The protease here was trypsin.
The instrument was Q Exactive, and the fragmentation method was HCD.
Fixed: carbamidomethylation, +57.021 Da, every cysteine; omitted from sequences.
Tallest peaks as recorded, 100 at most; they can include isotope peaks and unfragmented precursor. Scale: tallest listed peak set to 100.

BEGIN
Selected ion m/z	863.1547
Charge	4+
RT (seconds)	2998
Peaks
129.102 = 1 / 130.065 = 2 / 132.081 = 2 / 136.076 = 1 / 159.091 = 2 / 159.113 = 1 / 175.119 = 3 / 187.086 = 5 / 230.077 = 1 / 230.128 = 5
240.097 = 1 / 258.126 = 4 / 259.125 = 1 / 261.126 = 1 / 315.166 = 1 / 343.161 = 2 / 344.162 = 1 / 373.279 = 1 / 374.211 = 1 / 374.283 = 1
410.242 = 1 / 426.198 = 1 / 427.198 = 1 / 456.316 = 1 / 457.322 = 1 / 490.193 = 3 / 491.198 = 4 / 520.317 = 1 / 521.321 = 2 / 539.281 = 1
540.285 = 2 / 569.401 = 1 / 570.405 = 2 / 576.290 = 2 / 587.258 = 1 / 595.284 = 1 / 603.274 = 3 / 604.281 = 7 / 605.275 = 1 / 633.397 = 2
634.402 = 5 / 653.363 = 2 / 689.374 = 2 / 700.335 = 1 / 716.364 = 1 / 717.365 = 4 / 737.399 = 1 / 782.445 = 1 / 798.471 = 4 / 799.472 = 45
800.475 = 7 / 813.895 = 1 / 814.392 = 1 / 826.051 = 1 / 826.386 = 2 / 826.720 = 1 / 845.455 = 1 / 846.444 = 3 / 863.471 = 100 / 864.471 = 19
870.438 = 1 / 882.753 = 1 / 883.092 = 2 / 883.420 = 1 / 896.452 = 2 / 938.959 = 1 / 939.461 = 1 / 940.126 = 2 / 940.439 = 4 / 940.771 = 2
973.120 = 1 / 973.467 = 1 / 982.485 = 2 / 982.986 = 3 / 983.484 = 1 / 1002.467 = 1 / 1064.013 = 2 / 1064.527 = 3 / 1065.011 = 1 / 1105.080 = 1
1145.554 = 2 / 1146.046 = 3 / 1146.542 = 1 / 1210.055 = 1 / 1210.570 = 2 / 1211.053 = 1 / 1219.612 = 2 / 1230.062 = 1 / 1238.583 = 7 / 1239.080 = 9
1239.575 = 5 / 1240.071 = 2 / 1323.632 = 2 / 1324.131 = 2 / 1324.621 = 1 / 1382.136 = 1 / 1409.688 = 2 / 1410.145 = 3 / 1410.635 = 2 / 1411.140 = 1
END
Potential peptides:
  AWSTSVGDGIGEYYSHLRPAYQDSTIYAADR: 99%
PTMs: none; Calculated mass: 3448.5960 Da; Precursor mass error: -1.8 ppm; Matched intensity: 22%; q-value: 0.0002; Neutral mass: 3448.590 Da; Residues the ladder does not order: A1-W2, S3-S5, V6-D8, G9-I10, R18-D23, S24-I26, Y27-D30
Marked peaks: y21²⁺ iso1 1239.080, y21²⁺ 1238.583, y21²⁺ iso2 1239.575, a2 230.128, b2 258.126, y17²⁺ iso1 982.986, y1 175.119, y19²⁺ iso1 1146.046, y23²⁺ iso1 1324.131, y17²⁺ 982.485, y18²⁺ 1064.013, y23³⁺ iso1 883.092, Imm-W 159.091, y8 896.452, y19²⁺ 1145.554, y21²⁺ iso3 1240.071, int(GDGI) 343.161, y21³⁺ iso1 826.386, y23²⁺ 1323.632, y17-H2O²⁺ 973.467, y5 595.284, y17²⁺ iso2 983.484, y19²⁺ iso2 1146.542, y16²⁺ 938.959, y20²⁺ 1210.055, y23²⁺ iso2 1324.621, y15²⁺ 870.438, Imm-Y 136.076, y14²⁺ iso1 814.392, int(GDG) 230.077, y16²⁺ iso1 939.461, y21³⁺ 826.051, y23³⁺ 882.753, y14²⁺ 813.895, y26³⁺ 973.120, y21-NH3²⁺ 1230.062, y21³⁺ iso2 826.720, y23³⁺ iso2 883.420